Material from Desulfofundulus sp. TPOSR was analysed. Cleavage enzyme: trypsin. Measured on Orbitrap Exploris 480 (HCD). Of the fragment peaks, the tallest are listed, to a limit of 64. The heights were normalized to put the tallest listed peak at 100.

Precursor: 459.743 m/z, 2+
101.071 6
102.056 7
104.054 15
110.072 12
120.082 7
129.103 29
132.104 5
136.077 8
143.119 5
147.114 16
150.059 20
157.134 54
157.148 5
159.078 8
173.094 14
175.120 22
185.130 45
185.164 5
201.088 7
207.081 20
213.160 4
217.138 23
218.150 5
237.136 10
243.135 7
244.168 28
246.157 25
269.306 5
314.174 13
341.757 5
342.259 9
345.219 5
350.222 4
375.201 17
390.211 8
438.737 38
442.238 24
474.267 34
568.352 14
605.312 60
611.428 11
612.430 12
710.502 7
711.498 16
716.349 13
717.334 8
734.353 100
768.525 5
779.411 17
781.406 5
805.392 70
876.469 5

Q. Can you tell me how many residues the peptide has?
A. It contains 8 residues.

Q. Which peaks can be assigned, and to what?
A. 175.120 y1, 246.157 y2, 375.201 y3, 474.267 y4, 605.312 y5, 734.353 y6, 805.392 y7, 185.130 b2, 314.174 b3, 716.349 y6-H2O, 717.334 y6-NH3, 157.134 a2, 173.094 int(AE-CO), 201.088 int(AE), 102.056 imm E, 104.054 imm M

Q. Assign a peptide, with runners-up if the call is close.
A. LAEMVEAR, 99%

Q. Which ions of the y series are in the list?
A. y1, y2, y3, y4, y5, y6 and y7.

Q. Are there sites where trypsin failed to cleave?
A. Missed sites: 0.